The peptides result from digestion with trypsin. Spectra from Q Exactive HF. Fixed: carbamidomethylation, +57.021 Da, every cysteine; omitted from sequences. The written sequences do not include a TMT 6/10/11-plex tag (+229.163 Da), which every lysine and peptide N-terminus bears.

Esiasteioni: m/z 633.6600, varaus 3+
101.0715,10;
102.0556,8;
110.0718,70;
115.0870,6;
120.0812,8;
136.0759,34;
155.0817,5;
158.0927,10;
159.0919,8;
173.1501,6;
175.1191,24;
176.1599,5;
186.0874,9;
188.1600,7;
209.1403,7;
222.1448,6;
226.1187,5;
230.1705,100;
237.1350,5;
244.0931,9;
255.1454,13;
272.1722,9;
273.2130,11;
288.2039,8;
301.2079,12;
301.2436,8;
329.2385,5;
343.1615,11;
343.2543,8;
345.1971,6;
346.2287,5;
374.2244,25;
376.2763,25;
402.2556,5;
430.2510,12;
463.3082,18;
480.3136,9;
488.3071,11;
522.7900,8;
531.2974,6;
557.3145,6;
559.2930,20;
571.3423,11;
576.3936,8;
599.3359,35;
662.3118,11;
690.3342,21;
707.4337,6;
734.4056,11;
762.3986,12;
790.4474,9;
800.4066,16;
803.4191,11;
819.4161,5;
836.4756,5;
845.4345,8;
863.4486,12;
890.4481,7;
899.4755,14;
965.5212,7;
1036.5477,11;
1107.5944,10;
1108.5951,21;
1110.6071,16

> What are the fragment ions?
101.07 immonium Q
102.06 immonium E
110.07 immonium H
136.08 immonium Y
158.09 y1-NH3
159.09 immonium W
175.12 y1
230.17 intact tag
255.15 y2-NH3
272.17 y2
343.16 int. VNE
346.23 a2
374.22 b2
571.34 a4
599.34 b4
734.41 a5
762.40 b5
800.41 y6
845.43 b6-H2O
863.45 b6
899.48 y7

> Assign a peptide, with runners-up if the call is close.
GSPQYTHVNEVWPR, probability 90%

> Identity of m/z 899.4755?
It is y7 at m/z 899.4755: the last 7 residues (VNEVWPR), charge 1+.